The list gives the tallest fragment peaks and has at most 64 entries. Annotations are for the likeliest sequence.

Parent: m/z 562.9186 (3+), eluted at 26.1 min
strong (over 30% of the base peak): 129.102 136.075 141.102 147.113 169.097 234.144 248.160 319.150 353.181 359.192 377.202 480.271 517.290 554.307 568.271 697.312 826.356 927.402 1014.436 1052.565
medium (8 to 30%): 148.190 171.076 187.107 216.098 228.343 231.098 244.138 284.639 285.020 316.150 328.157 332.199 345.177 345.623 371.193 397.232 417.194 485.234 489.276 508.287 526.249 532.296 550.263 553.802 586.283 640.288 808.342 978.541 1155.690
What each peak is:
147.113: y1
234.144: y2
526.249: y4
640.288: y5
697.312: y6
826.356: y7
927.402: y8
1014.436: y9
169.097: b2
371.193: b4
485.234: b5
586.283: b6
129.102: y1-H2O
345.177: y3-H2O
808.342: y7-H2O
353.181: b4-H2O
568.271: b6-H2O
141.102: a2
216.098: internal TN
231.098: internal TE
136.075: Imm-Y
Best candidate: PATTNTSSTEGNYESK (prob. 99%)
PTMs: none
Formula: C68H107N19O31
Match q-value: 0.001
Observed mass: 1685.734 Da
Stretches of unproven order: P1-A2, Y13-E14

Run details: The sample derives from Marchantia polymorpha. For digestion, trypsin was used. Fragmentation was carried out by HCD, with Orbitrap Exploris 480 as the instrument.